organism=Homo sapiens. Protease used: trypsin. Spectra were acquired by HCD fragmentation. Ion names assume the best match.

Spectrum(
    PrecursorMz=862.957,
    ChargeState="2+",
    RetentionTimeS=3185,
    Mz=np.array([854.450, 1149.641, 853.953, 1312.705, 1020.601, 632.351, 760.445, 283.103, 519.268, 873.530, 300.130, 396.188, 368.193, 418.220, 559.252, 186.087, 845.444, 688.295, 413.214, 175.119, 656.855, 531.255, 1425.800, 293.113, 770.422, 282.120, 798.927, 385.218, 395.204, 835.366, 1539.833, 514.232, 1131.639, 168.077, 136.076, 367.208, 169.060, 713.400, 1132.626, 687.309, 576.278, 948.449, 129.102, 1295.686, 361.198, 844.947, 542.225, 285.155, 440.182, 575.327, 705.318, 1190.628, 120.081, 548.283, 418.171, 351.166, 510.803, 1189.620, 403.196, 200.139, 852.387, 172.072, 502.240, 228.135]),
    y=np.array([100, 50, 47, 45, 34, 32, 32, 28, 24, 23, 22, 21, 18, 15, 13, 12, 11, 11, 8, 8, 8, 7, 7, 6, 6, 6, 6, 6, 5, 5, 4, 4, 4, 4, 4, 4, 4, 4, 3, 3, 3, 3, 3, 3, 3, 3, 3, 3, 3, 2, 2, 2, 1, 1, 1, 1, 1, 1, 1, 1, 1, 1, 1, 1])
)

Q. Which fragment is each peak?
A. 175.12 y1 +R, 361.20 y2 +W, 418.22 y3 +G, 519.27 y4 +T, 632.35 y5 +L, 760.45 y6 +K, 873.53 y7 +L, 1020.60 y8 +F, 510.80 y8^2, 1149.64 y9 +E, 575.33 y9^2, 1312.71 y10 +Y, 656.86 y10^2, 1425.80 y11 +L, 713.40 y11^2, 1539.83 y12 +N, 770.42 y12^2, 798.93 y13^2 +G, 186.09 b2 +QG, 300.13 b3 +N, 413.21 b4 +L, 576.28 b5 +Y, 705.32 b6 +E, 852.39 b7 +F, 502.24 y4-17, 1131.64 y9-18, 1295.69 y10-17, 168.08 b2-18, 169.06 b2-17, 282.12 b3-18, 283.10 b3-17, 395.20 b4-18, 396.19 b4-17, 559.25 b5-17, 687.31 b6-18, 688.30 b6-17, 835.37 b7-17, 948.45 b8-17, 1189.62 b10-17, 385.22 a4, 548.28 a5, 853.95 p-18^2, 854.45 p-17^2, 172.07 internal GN, 200.14 internal NL-28, 228.14 internal NL, 285.16 internal GNL, 293.11 internal YE, 440.18 internal YEF, 120.08 Imm-F, 136.08 Imm-Y

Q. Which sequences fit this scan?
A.
1. QGNLYEFLKLTGWR	very high

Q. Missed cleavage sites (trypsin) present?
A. The peptide has 1, after K9.